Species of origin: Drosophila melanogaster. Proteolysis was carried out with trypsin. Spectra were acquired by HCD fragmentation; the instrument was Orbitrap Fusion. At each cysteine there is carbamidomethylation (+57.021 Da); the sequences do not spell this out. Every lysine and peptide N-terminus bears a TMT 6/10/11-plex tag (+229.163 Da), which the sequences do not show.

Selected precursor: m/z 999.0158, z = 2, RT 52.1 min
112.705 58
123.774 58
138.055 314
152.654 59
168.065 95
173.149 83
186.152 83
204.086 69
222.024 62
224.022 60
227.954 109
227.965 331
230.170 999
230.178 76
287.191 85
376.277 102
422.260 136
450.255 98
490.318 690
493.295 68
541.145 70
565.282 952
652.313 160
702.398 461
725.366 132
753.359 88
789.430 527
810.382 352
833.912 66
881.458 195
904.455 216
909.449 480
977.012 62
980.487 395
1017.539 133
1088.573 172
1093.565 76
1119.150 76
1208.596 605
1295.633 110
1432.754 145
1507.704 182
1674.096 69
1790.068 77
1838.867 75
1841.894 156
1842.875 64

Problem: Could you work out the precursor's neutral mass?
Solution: Computed: 1996.017 Da. Method: (m/z − 1.00728) × 2.

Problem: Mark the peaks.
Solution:
376.277 y1+
490.318 y2+
702.398 y4+
789.430 y5+
904.455 y6+
1017.539 y7+
1088.573 y8+
1432.754 y12+
287.191 b1+
450.255 b2+
565.282 b3+
652.313 b4+
753.359 b5+
810.382 b6+
909.449 b7+
980.487 b8+
1093.565 b9+
1208.596 b10+
1295.633 b11+
1507.704 b13+
422.260 a2+
725.366 a5+
881.458 a7+
230.170 whole tag

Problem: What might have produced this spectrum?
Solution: GYDSTGVAIDSPDNK - 0.99

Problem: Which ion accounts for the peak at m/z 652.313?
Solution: The identity of the m/z 652.313 peak is b4+: the first 4 residues (GYDS), charge 1+.